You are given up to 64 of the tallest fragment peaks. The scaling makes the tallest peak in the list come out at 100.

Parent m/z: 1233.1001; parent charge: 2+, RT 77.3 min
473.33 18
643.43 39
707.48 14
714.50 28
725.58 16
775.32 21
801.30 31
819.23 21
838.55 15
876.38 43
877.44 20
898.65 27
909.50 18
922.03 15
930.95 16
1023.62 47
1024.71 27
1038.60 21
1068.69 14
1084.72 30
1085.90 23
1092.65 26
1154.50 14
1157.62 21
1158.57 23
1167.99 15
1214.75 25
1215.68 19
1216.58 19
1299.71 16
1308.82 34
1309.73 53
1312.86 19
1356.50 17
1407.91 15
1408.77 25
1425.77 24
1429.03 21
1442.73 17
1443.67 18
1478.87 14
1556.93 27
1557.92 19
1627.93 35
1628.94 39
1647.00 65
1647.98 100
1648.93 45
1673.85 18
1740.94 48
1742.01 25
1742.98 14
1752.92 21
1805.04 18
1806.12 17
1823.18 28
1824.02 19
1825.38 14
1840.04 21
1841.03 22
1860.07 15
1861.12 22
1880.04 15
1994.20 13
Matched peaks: 775.32 y7+, 876.38 y8+ +T, 1023.62 y9+ +F, 1308.82 y12+ +ATL, 1407.91 y13+ +V, 1478.87 y14+ +A, 1647.00 y16+ +PA, 1805.04 y18+ +GT, 819.23 b8+, 1157.62 b12+, 1442.73 b15+ +ATL, 643.43 b6-H2O+, 801.30 b8-H2O+, 898.65 b9-H2O+, 877.44 y8+ 13C, 1024.71 y9+ 13C, 1443.67 b15+ 13C, 1806.12 y18+ 13C
Ranked matches:
* AMDDDLGTPAAVATLFTTINEGNK (prob. 90%)
Molecular formula: C105H169N27O39S
Error: +2.6 ppm
Intensity explained: 31%
Backbone bonds with an ion: 8 of 23
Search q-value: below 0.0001
Taxon: Cutibacterium granulosum
Neutral mass: 2464.186 Da

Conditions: Sampled organism(s): Cutibacterium granulosum DSM 20700. Proteolysis: trypsin. Instrument = Orbitrap Fusion Lumos; fragmentation = CID. Expect fragment mass errors of up to 0.5 m/z.